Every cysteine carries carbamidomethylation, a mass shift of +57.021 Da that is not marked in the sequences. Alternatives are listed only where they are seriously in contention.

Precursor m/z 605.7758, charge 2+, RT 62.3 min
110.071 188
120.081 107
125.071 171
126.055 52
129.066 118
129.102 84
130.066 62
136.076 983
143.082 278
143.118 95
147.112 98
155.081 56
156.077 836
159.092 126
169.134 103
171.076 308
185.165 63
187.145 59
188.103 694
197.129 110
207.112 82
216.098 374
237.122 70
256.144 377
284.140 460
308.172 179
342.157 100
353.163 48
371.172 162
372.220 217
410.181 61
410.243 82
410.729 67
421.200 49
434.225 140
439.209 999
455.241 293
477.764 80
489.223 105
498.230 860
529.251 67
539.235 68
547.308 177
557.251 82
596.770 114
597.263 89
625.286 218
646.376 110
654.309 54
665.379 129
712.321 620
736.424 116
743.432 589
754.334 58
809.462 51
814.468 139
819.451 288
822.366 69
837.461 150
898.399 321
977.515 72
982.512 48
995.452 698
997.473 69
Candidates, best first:
#1 NTPWSWPWH (99%)
Mods: none
Chemical formula: C60H71N15O13
Theoretical neutral mass: 1209.5356 Da
Mass error: +1.2 ppm
Backbone bonds with an ion: 7 of 8
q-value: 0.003
From protein: ATP synthase complex subunit 8 (ATP8, C7S7B0)
Protein's organism: Scophthalmus maximus
Order not shown by the fragments: N1-T2
Interpreted peaks:
110.071: immonium H
156.077: y1
159.092: immonium W
188.103: a2
216.098: b2
256.144: int PW-CO
284.140: int PW
342.157: y2
353.163: int PWS-H2O
371.172: int PWS
421.200: y3-H2O
439.209: y3
489.223: y7-H2O(2+)
498.230: y7(2+)
557.251: int PWSW
596.770: precursor-H2O(2+)
597.263: precursor-NH3(2+)
625.286: y4
712.321: y5
754.334: b6-H2O
898.399: y6
995.452: y7

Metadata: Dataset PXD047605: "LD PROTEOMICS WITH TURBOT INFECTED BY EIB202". Taxon: Scophthalmus maximus. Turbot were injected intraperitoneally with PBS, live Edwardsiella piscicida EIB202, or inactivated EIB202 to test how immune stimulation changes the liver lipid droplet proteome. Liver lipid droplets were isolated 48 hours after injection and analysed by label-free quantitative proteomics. Sample conditions: material: liver lipid droplets; time: 48 hours post-injection; treatment: PBS injection (control). The protease used was trypsin. Setup: Q Exactive HF, HCD.